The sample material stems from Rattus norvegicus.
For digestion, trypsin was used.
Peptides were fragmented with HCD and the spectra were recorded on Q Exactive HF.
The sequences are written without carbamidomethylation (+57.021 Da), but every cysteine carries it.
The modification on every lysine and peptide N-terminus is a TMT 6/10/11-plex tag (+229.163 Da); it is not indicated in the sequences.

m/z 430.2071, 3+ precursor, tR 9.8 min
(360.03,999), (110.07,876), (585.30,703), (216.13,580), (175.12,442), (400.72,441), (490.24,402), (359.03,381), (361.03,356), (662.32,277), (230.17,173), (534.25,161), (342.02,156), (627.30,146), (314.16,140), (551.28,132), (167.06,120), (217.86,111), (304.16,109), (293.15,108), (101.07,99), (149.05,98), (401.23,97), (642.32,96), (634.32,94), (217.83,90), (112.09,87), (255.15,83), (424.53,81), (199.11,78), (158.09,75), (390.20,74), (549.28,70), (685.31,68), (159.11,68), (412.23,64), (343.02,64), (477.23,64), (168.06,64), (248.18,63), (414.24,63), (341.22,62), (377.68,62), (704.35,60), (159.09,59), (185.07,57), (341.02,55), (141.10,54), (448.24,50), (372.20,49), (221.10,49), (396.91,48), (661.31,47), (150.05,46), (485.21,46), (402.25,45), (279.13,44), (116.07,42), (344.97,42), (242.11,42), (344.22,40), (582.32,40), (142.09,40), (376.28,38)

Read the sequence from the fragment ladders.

Precursor record: m/z 430.2071 | charge 3+ | neutral mass 1287.599 Da.

From the C-terminus, the y series, with water plus one proton (19.018) as its origin:
y1 175.12: +156.10 = R
y2 304.16: +129.04 = E
y3 490.24: +186.08 = W
y4 627.30: +137.06 = H
From: last y ion; to: whole peptide (MH+); difference: 661.31 = unidentified residues

Series: b; read from: N-terminus; start: a proton (1.007):
b1 390.20: +389.19 = C(+57.02) with the terminal +229.16
b2 477.23: +87.03 = S
b3 534.25: +57.02 = G
b4 662.32: +128.07 = Q

The spectrum is assigned to CSGQHWER, calculated mass 1287.598 Da.

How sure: firm
Fragment ions: 101.07 (imm(Q)); 110.07 (imm(H)); 112.09 (imm(R-NH3)); 158.09 (y1-NH3+); 159.09 (imm(W)); 175.12 (y1+); 230.17 (intact tag); 304.16 (y2+); 314.16 (y4++); 390.20 (b1+); 424.53 (precursor-NH3+++); 477.23 (b2+); 490.24 (y3+); 534.25 (b3+); 627.30 (y4+); 634.32 (a4+); 662.32 (b4+)